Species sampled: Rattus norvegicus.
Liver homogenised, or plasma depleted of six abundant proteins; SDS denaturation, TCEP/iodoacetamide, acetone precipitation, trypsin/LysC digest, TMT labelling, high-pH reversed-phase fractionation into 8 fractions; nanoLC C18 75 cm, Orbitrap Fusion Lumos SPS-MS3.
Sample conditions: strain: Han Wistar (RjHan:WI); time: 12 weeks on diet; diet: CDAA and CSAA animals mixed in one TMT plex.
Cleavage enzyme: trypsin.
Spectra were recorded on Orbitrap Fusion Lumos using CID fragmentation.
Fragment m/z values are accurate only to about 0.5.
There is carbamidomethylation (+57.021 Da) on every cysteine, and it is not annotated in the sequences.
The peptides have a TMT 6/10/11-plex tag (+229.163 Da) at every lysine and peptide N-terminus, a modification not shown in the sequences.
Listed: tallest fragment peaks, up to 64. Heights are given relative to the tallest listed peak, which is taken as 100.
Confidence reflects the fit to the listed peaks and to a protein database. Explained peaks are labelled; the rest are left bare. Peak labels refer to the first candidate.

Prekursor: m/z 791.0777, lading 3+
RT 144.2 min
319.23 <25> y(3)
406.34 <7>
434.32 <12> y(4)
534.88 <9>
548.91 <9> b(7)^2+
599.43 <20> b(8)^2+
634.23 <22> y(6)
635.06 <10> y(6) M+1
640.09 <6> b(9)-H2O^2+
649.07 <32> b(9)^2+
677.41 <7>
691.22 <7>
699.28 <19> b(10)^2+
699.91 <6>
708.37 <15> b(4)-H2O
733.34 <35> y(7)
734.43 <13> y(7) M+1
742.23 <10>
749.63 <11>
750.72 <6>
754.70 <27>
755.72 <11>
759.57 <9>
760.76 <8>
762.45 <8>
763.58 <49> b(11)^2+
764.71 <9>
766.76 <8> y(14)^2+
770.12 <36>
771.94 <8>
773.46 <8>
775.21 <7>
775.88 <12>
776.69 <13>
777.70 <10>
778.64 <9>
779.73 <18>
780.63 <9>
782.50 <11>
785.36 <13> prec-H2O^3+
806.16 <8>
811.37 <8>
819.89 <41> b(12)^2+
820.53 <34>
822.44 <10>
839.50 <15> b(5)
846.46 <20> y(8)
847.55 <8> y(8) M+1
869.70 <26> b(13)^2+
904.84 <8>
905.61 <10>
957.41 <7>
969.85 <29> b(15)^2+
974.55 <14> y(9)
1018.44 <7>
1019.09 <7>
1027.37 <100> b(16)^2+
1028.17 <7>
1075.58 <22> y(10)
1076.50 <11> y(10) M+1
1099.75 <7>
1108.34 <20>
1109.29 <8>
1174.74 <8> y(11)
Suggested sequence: ERPNLPCTVTQLVAEDGSR - confident, 99%
Modified residues: only the fixed ones
Protein: TraB domain containing (Trabd, A0ABK0M1Y9)
Position in protein: 87-105
Protein's organism: Rattus norvegicus
Precursor neutral mass: 2370.211 Da
Stretches of unproven order: E1-L5, P6-C7, A14-E15, G17-R19